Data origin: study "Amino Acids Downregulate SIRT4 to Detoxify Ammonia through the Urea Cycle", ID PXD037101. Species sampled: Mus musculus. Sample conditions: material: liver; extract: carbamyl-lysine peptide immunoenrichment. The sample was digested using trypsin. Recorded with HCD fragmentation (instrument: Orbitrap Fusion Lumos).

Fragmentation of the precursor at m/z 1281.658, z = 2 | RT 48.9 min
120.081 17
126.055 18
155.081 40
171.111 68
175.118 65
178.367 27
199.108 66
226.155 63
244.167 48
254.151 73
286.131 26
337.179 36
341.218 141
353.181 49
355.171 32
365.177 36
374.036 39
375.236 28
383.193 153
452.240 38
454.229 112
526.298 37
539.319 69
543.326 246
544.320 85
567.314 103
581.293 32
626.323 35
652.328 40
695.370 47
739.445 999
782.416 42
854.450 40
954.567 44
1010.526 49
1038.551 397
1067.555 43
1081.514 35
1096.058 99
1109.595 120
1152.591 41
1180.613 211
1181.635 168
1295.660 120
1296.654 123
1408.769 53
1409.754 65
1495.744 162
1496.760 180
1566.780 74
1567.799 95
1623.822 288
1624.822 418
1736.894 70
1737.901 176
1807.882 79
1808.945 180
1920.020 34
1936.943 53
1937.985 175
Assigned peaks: 155.081 = internal PG | 171.111 = internal LG | 175.118 = y1 | 199.108 = internal PT | 254.151 = internal PGV | 353.181 = internal PTPG | 375.236 = y3 | 383.193 = internal SPTP | 454.229 = internal PGVEA | 526.298 = y5-NH3 | 543.326 = y5 | 567.314 = internal PGVEAL | 581.293 = internal PTPGVE | 626.323 = b7 | 739.445 = y7 | 1038.551 = y10 | 1067.555 = b12 | 1109.595 = y11 | 1180.613 = y12 | 1295.660 = y13 | 1296.654 = y13 M+1 | 1408.769 = y14 | 1623.822 = y17 | 1624.822 = y17 M+1 | 1736.894 = y18
Candidate peptides:
1. SSPTPGVEALGASLDAAPSDPVPASLR 99%
PTMs: none | Theoretical neutral mass: 2561.2973 Da | Share of listed intensity explained: 61% | Bond coverage: 13 of 26 | Protein match: Long-chain fatty acid transport protein 5 (Slc27a5, Q4LDG0) | Species: Mus musculus | Neutral mass: 2561.301 Da | Cleavage: one end was not made by the enzyme | Residues whose order the peaks leave open: S1-V7, E8-A9, G11-A12, P18-D20, P21-V22, P23-A24, S25-L26